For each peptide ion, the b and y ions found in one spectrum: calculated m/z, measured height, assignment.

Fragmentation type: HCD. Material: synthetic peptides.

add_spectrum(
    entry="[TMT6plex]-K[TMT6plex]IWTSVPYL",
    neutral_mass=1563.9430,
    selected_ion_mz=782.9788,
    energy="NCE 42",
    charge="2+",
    peak_list={132.102: (20, "y1"), 295.165: (400, "y2"), 392.218: (200, "y3"), 494.323: (719, "b4^2"), 537.839: (999, "b5^2"), 587.428: (470, "b1"), 700.512: (240, "b2"), 886.591: (160, "b3"), 987.639: (200, "b4"), 1074.671: (220, "b5"), 1173.740: (30, "b6")}
)

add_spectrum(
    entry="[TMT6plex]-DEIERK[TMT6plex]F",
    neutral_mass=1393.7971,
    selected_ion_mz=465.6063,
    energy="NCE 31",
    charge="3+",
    peak_list={166.086: (100, "y1"), 340.226: (340, "y3^2"), 345.197: (370, "b1"), 404.748: (40, "y4^2"), 436.737: (260, "b5^2"), 461.290: (659, "y5^2"), 474.240: (999, "b2"), 523.344: (519, "y2"), 525.811: (699, "y6^2"), 587.324: (549, "b3"), 716.366: (270, "b4"), 872.468: (40, "b5")}
)

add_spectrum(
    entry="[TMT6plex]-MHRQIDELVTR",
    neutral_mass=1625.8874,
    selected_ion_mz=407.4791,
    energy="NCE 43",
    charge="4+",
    peak_list={175.119: (539, "y1"), 188.121: (10, "y3^2"), 218.795: (20, "b3^3"), 249.638: (30, "b2^2"), 261.481: (30, "b4^3"), 276.167: (639, "y2"), 327.689: (450, "b3^2"), 337.518: (50, "b6^3"), 361.211: (160, "b1"), 375.235: (699, "y3"), 391.718: (280, "b4^2"), 448.260: (100, "b5^2"), 488.319: (90, "y4"), 498.270: (100, "b2"), 505.774: (999, "b6^2"), 570.295: (90, "b7^2"), 617.362: (20, "y5"), 654.371: (20, "b3"), 782.429: (20, "b4"), 1010.540: (20, "b6")}
)

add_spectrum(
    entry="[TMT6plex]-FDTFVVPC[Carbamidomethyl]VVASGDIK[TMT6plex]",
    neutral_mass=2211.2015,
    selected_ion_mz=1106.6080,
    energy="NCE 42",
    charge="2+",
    peak_list={376.276: (559, "y1"), 377.239: (240, "b1"), 489.360: (729, "y2"), 492.266: (999, "b2"), 593.313: (709, "b3"), 604.387: (60, "y3"), 661.408: (120, "y4"), 740.382: (959, "b4"), 748.440: (140, "y5"), 819.477: (150, "y6"), 839.450: (549, "b5"), 918.546: (60, "y7"), 938.518: (160, "b6"), 1017.614: (20, "y8"), 1177.645: (10, "y9"), 1274.698: (80, "y10")}
)

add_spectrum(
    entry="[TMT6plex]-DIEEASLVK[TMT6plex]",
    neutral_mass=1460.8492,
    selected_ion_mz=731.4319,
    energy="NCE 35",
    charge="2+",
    peak_list={345.197: (999, "b1"), 376.276: (959, "y1"), 458.281: (310, "b2"), 475.344: (400, "y2"), 559.337: (110, "y8^2"), 587.324: (460, "b3"), 588.428: (180, "y3"), 675.460: (330, "y4"), 716.366: (539, "b4"), 746.497: (320, "y5"), 787.404: (340, "b5"), 874.436: (430, "b6"), 875.540: (150, "y6"), 987.520: (230, "b7"), 1004.583: (150, "y7"), 1086.588: (210, "b8"), 1117.667: (110, "y8")}
)

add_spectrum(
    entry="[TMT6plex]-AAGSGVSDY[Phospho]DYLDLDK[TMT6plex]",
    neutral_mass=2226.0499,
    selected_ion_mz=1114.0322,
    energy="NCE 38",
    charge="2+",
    peak_list={301.207: (420, "b1"), 372.244: (300, "b2"), 376.276: (999, "y1"), 429.266: (190, "b3"), 491.303: (210, "y2"), 516.298: (180, "b4"), 573.319: (300, "b5"), 604.387: (470, "y3"), 672.388: (260, "b6"), 719.414: (190, "y4"), 759.420: (80, "b7"), 832.498: (100, "y5"), 874.447: (240, "b8"), 995.561: (180, "y6"), 1110.588: (40, "y7"), 1117.476: (20, "b9"), 1232.503: (120, "b10"), 1353.618: (40, "y8"), 1395.567: (40, "b11"), 1468.645: (10, "y9"), 1508.651: (20, "b12"), 1555.677: (40, "y10"), 1623.678: (60, "b13"), 1711.766: (10, "y12"), 1851.789: (30, "b15")}
)

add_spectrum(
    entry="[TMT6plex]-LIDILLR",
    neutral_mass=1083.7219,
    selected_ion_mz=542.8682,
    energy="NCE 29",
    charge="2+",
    peak_list={175.119: (555, "y1"), 343.254: (222, "b1"), 514.371: (999, "y4"), 571.365: (999, "b3"), 684.449: (333, "b4"), 742.482: (222, "y6"), 797.533: (555, "b5"), 910.617: (444, "b6")}
)

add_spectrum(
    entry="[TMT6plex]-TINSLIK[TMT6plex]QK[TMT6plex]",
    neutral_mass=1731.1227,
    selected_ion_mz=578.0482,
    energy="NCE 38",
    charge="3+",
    peak_list={331.218: (666, "b1"), 376.276: (999, "y1"), 431.300: (333, "y3^2"), 444.302: (333, "b2"), 487.842: (166, "y4^2"), 504.334: (666, "y2"), 558.345: (333, "b3"), 587.900: (333, "y6^2"), 614.905: (500, "b7^2"), 644.921: (500, "y7^2"), 678.934: (333, "b8^2"), 701.463: (666, "y8^2"), 758.461: (500, "b5"), 861.592: (333, "y3"), 871.545: (333, "b6"), 974.676: (166, "y4")}
)